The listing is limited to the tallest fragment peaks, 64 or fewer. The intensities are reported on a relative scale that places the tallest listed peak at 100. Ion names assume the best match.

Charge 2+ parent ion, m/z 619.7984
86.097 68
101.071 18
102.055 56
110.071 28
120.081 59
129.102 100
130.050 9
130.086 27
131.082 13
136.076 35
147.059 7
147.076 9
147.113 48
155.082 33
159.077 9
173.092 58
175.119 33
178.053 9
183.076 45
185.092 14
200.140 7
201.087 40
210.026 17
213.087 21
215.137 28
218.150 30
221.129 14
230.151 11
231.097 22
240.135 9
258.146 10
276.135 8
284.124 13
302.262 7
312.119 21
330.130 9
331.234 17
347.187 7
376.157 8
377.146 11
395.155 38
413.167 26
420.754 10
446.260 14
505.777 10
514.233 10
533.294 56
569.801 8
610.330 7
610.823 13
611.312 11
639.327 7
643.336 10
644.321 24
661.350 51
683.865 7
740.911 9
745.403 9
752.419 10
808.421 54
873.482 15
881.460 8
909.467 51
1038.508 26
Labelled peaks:
y1 +K 147.113
y2 +A 218.150
y3 +L 331.234
y4 +D 446.260
y5 +S 533.294
y6 +Q 661.350
y7 +F 808.421
y8 +T 909.467
y9 +Q[+0.9840] 1038.508
b2 +EA 201.087
b3 +Q[+0.9840] 330.130
y1-18 129.102
y1-17 130.086
y2-18 200.140
y5-18^2 258.146
y6-18 643.336
y6-17 644.321
b2-18 183.076
b3-18 312.119
b4-18 413.167
a1 102.055
a2 173.092
int(Q[+0.9840]T-18) 213.087
int(Q[+0.9840]T) 231.097
int(FQ) 276.135
Imm-L/I 86.097
Imm-Q 101.071
Imm-F 120.081
Assignment: EAQ[+0.9840]TFQSDLAK (confidence 99%)
PTMs: deamidation on Q3; Molecular formula: C53H83N13O21; Calculated monoisotopic mass: 1237.5826 Da; Precursor mass error: -0.3 ppm; Intensity explained: 66%; Cleavages seen: 9 of 10; From protein: thioredoxin-dependent peroxiredoxin (Esi_0254_0022, D8LJF6); Protein's organism: Ectocarpus siliculosus; Order not fixed by the main ion series: E1-A2

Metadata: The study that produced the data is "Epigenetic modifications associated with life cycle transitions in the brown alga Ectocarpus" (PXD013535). The material is from Ectocarpus siliculosus. The sample: strain: Ec32; material: histones from isolated nuclei; extract: acid-extracted histones, SDS-PAGE gel band, protease digest. Protease used: trypsin. Instrument and fragmentation method: Q Exactive HF-X, HCD.